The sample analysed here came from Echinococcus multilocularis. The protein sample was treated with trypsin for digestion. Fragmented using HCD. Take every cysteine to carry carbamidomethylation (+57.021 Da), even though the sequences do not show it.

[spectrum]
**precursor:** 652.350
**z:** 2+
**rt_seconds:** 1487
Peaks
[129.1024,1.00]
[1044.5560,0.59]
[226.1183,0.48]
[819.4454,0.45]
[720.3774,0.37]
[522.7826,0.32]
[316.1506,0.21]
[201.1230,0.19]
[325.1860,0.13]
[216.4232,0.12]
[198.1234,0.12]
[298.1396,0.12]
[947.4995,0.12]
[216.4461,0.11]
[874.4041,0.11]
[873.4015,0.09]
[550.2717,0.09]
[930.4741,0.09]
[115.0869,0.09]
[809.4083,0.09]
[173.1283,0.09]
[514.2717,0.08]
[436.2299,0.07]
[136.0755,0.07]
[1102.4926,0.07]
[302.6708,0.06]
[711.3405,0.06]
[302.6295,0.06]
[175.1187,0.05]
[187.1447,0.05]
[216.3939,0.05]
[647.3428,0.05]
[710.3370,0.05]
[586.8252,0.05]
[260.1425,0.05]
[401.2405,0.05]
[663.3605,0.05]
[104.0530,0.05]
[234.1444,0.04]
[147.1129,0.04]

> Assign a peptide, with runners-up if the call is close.
MKPQVGINGFGR
Match confidence: 99%

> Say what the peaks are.
imm M (104.0530); y1 (175.1187); int(PQ-CO) (198.1234); int(PQ) (226.1183); b2 (260.1425); int(PQV) (325.1860); y4 (436.2299); y10-NH3++ (514.2717); y10++ (522.7826); y5 (550.2717); y11++ (586.8252); y6 (663.3605); y7 (720.3774); y8 (819.4454); y9-NH3 (930.4741); y9 (947.4995); y10 (1044.5560)

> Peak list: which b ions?
b2.

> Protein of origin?
Glyceraldehyde-3-phosphate dehydrogenase (Q27652), residues 1 to 12; number of other genes with the same peptide: 1.